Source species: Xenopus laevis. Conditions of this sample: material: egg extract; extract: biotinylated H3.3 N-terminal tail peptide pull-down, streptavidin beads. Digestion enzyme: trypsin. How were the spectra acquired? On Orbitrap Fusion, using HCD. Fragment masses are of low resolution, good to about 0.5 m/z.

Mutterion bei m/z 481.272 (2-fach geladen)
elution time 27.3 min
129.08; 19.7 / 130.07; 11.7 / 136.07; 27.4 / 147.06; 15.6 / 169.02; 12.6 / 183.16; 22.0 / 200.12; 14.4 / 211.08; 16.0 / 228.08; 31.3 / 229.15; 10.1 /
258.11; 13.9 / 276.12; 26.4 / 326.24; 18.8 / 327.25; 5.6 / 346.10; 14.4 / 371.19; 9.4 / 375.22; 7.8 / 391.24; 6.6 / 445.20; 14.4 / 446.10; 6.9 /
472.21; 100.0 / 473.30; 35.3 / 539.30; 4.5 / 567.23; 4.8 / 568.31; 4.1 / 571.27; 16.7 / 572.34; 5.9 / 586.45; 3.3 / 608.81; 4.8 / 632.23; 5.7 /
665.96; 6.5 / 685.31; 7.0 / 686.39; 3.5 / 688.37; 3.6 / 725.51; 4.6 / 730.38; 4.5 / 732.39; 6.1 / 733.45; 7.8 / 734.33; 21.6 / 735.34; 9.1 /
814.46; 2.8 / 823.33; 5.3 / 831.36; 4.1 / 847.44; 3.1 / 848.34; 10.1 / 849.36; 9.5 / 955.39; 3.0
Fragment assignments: 129.08 = y1-18 | 136.07 = Imm-Y | 147.06 = y1 | 200.12 = a2 | 211.08 = b2-17 | 228.08 = b2 | 258.11 = y2-18 | 276.12 = y2 | 375.22 = y3 | 391.24 = b3 | 571.27 = y5 | 572.34 = y5 iso1 | 734.33 = y6 | 735.34 = y6 iso1 | 831.36 = y7-17 | 848.34 = y7
ID: LNYVPVEK (very strong, 99%)
Mods: none | Elemental formula: C45H72N10O13 | Calculated mass: 960.5280 Da | Backbone bonds with an ion: 6 of 7 | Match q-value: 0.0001 | Residues the ladder does not order: V4-P5